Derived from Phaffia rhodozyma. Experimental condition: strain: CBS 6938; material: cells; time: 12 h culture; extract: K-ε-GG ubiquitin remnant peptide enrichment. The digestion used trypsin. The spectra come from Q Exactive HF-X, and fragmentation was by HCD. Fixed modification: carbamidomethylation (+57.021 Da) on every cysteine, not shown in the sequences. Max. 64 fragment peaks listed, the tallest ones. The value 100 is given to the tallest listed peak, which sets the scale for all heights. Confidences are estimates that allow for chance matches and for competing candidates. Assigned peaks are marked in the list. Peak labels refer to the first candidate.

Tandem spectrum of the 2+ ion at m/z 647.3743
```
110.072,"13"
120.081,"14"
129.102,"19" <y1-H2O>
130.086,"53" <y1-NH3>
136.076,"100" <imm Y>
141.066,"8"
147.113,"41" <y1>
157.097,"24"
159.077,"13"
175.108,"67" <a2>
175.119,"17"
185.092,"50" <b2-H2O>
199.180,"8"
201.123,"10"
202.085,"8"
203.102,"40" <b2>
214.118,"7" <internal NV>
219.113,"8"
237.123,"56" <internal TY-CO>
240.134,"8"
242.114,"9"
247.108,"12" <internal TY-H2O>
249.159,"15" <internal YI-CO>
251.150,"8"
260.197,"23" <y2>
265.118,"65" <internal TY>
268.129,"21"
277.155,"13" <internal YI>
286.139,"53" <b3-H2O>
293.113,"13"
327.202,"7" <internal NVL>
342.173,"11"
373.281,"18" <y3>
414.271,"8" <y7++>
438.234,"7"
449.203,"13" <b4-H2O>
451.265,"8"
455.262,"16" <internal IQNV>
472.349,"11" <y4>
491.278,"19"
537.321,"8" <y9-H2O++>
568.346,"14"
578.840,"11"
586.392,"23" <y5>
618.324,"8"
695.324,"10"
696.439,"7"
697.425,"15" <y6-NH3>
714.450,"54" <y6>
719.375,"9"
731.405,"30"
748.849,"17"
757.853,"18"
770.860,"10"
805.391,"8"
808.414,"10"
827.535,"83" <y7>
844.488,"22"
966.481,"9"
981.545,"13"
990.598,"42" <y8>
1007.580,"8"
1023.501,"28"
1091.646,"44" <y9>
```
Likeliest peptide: TTTYIQNVLIK - almost certain, 99%
Modified residues: none
Molecular formula: C59H100N14O18
Intensity explained: 68%
Bond coverage: 9 of 10
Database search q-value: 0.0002
From protein: FOG: PPR repeat (A0A0F7SXK4)
Position in protein: 1675-1685
Taxon: Phaffia rhodozyma
Measured neutral mass: 1292.734 Da
Stretches of unproven order: none
Likely interfering peptide: SIIHLVTELNR (2+), giving y1 175.12, b2 201.12, b4 451.27, y6 731.41, y7 844.49, y8 981.55